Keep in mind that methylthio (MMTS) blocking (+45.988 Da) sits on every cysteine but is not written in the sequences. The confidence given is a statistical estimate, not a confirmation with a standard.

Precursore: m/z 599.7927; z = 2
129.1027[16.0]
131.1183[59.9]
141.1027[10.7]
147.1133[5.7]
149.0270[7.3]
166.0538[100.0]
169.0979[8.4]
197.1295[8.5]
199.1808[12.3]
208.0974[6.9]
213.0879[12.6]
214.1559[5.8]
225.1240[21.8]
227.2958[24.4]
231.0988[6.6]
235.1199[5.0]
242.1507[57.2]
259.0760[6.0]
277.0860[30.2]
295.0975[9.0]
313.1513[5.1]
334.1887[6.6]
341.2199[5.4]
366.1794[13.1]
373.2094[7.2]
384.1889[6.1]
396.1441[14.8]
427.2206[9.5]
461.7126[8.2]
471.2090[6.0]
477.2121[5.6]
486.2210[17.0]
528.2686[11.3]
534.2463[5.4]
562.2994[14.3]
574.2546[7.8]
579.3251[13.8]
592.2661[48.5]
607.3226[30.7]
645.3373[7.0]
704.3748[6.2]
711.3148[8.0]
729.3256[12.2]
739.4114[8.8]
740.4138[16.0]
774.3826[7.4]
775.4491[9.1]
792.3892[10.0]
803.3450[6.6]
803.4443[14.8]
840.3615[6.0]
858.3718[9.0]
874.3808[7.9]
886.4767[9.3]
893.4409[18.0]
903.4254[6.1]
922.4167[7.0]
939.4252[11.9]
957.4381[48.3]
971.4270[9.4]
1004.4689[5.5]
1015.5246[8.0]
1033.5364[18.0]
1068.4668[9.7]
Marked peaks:
- y1+, 166.0538
- PV internal, 197.1295
- a2+, 214.1559
- b2-NH3+, 225.1240
- y2-CH4SO+, 231.0988
- HP internal, 235.1199
- b2+, 242.1507
- y2-H2O+, 277.0860
- y2+, 295.0975
- HPV internal, 334.1887
- b3+, 341.2199
- VEH internal, 366.1794
- y3+, 396.1441
- PVTE internal, 427.2206
- y5-CH4SO+, 528.2686
- y9-H2O++, 534.2463
- y5-H2O+, 574.2546
- a5+, 579.3251
- y5+, 592.2661
- b5+, 607.3226
- b6+, 704.3748
- y6-H2O+, 711.3148
- y6+, 729.3256
- a7+, 775.4491
- b7+, 803.4443
- y7-H2O+, 840.3615
- y7+, 858.3718
- b8-H2O+, 886.4767
- y8-CH4SO+, 893.4409
- y8-H2O+, 939.4252
- y8+, 957.4381
- b9-H2O+, 1015.5246
- b9+, 1033.5364
- y9-NH3+, 1068.4668
Match: LQVEHPVTEM(+15.99)
Reliability: 0.50
Other possibilities: IQVEHPVTEM(+15.99), probability 0.50
Precursor neutral mass: 1197.571 Da

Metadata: Sample species: Arabidopsis thaliana. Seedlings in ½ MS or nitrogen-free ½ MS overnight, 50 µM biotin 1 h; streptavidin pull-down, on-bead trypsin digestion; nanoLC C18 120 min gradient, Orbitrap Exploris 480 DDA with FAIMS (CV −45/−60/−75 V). Sample details: strain: Col-0; material: seedlings, 7-day-old; extract: streptavidin pull-down of biotinylated proteins, on-bead trypsin digest. Proteolytic enzyme: trypsin. Spectra were recorded on Orbitrap Exploris 480 using HCD fragmentation.